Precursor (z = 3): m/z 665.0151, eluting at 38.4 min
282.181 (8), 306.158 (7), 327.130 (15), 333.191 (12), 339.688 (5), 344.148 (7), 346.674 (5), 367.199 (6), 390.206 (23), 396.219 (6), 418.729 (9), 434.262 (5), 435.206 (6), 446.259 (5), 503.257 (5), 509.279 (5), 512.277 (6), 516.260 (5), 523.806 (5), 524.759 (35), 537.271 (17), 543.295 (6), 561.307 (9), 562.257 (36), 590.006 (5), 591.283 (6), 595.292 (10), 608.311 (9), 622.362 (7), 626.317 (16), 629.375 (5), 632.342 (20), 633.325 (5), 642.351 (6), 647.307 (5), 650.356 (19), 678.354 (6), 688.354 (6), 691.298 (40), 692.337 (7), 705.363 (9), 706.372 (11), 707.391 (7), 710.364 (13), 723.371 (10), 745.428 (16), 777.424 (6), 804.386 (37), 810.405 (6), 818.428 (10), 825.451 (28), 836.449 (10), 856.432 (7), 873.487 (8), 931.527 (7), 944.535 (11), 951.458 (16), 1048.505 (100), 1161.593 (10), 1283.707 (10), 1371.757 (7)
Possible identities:
* DVEPPATPLEAQLAEVWK - 0.90
Mods: none | Elemental formula: C91H141N21O29 | Explained intensity: 19% | Bond coverage: 8 of 17
What each peak is: 333.191 [y2+]; 344.148 [b3+]; 543.295 [y4-H2O+]; 561.307 [y4+]; 591.283 [b6-H2O+]; 632.342 [y5+]; 642.351 [y11++]; 692.337 [b7-H2O+]; 745.428 [y6+]; 825.451 [y15++]; 873.487 [y7+]; 944.535 [y8+]; 1283.707 [y11+]

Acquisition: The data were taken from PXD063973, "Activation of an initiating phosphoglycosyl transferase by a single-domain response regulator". The sample was obtained from Myxococcus xanthus DK 1622. Sample details: strain: DK1622 background; material: cells. Digestion: trypsin. Acquired on Orbitrap Exploris 480 with HCD.